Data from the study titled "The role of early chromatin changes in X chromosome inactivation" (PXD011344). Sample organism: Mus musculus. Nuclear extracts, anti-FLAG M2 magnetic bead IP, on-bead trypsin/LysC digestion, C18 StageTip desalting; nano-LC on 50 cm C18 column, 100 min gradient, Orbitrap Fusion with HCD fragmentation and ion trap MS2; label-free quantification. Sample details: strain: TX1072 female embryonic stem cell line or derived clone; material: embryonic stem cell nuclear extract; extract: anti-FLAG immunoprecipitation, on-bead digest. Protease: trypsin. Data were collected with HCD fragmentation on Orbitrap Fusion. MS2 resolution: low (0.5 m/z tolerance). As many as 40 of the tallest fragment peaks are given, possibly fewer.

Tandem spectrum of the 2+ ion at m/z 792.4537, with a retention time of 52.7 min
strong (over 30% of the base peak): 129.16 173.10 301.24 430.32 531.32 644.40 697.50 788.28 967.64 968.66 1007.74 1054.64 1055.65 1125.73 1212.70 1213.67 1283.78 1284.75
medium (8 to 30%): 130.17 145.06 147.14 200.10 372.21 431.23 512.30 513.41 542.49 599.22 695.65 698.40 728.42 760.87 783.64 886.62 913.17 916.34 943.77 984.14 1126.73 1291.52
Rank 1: TAQASASPLILTPSVK - 0.99
Elemental formula: C70H122N18O23
Calculated monoisotopic mass: 1582.8930 Da
Precursor mass error: -0.1 ppm
Matched intensity: 71%
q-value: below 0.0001
Species: Mus musculus
Order not shown by the fragments: T1-A2, P8-I10, P13-V15
Marked peaks:
y1-H2O: 129.16
a2: 145.06
y1: 147.14
b2: 173.10
b3: 301.24
b4: 372.21
y4: 430.32
b6-H2O: 512.30
y5: 531.32
b7-H2O: 599.22
y6: 644.40
precursor-H2O++: 783.64
y9: 967.64
y9 iso1: 968.66
y10: 1054.64
y10 iso1: 1055.65
y11: 1125.73
y11 iso1: 1126.73
y12: 1212.70
y12 iso1: 1213.67
y13: 1283.78
y13 iso1: 1284.75